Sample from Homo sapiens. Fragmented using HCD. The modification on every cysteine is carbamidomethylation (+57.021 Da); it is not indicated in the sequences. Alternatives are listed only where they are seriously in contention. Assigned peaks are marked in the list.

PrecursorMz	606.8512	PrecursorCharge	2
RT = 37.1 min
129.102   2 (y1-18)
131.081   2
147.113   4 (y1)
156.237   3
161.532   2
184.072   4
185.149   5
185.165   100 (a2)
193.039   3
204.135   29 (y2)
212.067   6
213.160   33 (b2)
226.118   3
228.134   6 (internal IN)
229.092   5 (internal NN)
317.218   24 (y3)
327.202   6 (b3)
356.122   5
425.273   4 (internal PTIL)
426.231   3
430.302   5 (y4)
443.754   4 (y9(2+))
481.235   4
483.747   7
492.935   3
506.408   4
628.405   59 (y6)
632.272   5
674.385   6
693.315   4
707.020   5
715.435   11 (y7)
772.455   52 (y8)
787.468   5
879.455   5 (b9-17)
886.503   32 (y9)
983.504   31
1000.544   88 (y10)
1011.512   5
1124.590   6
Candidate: VINNGSPTILGK (confident)
PTMs: none
Precursor mass error: +0.4 ppm
Bond coverage: 9 of 11
Protein's organism: Homo sapiens
Neutral mass: 1211.688 Da
Order not shown by the fragments: V1-I2, P7-T8